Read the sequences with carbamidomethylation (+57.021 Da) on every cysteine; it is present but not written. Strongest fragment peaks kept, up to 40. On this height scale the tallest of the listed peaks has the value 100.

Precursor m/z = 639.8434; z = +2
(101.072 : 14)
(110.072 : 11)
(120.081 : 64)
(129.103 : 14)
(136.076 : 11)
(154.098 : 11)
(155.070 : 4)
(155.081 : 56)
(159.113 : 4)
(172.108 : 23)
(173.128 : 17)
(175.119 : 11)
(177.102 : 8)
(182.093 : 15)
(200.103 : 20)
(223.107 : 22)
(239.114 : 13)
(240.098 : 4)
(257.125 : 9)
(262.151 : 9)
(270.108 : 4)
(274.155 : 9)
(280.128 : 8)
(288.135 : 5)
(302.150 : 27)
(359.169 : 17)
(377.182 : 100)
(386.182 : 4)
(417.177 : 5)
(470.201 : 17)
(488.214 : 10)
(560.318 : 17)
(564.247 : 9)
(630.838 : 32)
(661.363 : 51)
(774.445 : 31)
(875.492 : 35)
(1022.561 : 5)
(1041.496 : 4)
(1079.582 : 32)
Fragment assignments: 101.072 (a(1)); 120.081 (immonium F); 172.108 (a(2)); 175.119 (y(1)); 182.093 (b(2)-H2O); 200.103 (b(2)); 239.114 (b(3)-H2O); 240.098 (b(3)-NH3); 257.125 (b(3)); 262.151 (y(2)); 377.182 (internal AGFT); 386.182 (b(4)-H2O); 488.214 (b(5)-NH3); 560.318 (y(5)); 630.838 (parent-H2O^2+); 661.363 (y(6)); 774.445 (y(7)); 875.492 (y(8)); 1022.561 (y(9)); 1079.582 (y(10))
Best hit: QAGFTITGQISR - very high
Chemical formula: C55H91N17O18; Bonds covered: 8 of 11; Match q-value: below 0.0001; Protein: YceI-like domain protein (CCNA_02203, A0A0H3C990); Order taken from the database: Q1-A2, G8-I10

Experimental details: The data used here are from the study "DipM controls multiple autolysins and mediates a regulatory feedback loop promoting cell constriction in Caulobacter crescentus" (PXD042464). The sample was sourced from Caulobacter vibrioides. The study maps protein interaction partners of the cell-division regulator DipM and its autolysin targets in Caulobacter crescentus by crosslinking co-immunoprecipitation and mass spectrometry. These runs belong to the SdpA-FLAG bait experiment, in which the FLAG-tagged lytic transglycosylase SdpA is compared with an untagged SdpA control strain. Sample details: strain: NA1000 derivative; material: cells; extract: anti-FLAG co-immunoprecipitation after formaldehyde crosslinking. The peptides result from digestion with trypsin. These are HCD spectra acquired on Q Exactive Plus.